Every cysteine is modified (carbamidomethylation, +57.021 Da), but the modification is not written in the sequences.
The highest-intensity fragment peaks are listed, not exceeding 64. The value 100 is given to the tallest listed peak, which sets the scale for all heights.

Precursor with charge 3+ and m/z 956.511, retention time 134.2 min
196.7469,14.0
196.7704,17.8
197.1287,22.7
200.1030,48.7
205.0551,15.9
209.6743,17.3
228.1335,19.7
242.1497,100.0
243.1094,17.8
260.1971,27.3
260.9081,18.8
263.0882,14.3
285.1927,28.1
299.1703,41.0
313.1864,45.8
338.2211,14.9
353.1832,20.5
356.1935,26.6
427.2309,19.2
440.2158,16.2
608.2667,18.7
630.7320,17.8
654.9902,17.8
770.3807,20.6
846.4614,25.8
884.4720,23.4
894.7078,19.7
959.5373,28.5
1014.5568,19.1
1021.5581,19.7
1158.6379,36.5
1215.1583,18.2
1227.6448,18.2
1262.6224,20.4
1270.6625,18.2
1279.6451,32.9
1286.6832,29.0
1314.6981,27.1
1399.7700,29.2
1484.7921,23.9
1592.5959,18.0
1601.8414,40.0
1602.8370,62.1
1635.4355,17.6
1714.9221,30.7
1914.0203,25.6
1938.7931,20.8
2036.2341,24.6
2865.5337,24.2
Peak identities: 846.46 -> y7, 959.54 -> y8 +L, 1158.64 -> y10 +AQ, 1286.68 -> y11 +Q, 1399.77 -> y12 +L, 1601.84 -> y14 +SD, 1714.92 -> y15 +I, 1914.02 -> y17 +AQ, 242.15 -> b3 +AAV, 313.19 -> b4 +A, 285.19 -> a4, 299.17 -> int VAQ, 356.19 -> int QNL, 427.23 -> int AQNL, 1602.84 -> y14 iso1
Putative peptide: AAVAQSAQNLAQISDLQAQLEEALKEK
Assignment confidence: strong, 90%
Modified residues: none; Formula: C122H207N35O44; Theoretical neutral mass: 2866.5036 Da; Share of listed intensity explained: 45%; Bonds covered: 10 of 26; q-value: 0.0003; Order taken from the database: A1-V3, Q5-L10, A11-Q12, S14-D15, A18-Q19, E21-K27

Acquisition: The origin of the sample is Dicentrarchus labrax. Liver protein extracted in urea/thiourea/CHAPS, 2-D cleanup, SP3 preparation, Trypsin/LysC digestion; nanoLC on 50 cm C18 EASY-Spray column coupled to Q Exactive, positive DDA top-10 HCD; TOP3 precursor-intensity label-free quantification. Conditions of this sample: material: liver; time: 85 days of feeding. The enzyme used for digestion was trypsin. Data acquired on Q Exactive.